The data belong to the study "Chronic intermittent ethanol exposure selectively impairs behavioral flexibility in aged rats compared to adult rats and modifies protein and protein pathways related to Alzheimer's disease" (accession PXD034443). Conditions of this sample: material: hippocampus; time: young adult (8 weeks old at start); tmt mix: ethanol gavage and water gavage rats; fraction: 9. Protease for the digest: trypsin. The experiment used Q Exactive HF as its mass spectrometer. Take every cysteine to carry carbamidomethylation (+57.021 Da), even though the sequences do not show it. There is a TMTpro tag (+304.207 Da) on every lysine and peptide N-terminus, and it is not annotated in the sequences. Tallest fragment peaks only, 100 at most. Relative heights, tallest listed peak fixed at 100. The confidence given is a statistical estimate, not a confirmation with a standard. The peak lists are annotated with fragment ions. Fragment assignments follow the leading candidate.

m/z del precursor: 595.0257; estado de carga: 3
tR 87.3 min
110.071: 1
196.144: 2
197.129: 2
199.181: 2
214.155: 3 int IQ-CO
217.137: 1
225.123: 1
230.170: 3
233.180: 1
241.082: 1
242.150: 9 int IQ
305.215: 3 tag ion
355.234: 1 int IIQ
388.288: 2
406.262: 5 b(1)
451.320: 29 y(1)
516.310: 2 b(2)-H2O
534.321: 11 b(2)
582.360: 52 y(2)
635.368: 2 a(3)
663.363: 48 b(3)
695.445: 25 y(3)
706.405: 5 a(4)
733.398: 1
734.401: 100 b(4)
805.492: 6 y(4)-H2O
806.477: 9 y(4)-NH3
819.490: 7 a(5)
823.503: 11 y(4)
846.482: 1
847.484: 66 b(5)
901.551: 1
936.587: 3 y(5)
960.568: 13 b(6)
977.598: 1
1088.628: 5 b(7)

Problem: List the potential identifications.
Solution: {"TQEAIIQIMK": 0.99}

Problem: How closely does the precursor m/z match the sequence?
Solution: m/z calculated: 595.0263. Resulting error: -1.0 ppm.

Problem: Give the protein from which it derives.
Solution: Cullin-5 (Cul5, Q9JJ31), residues 715 to 724.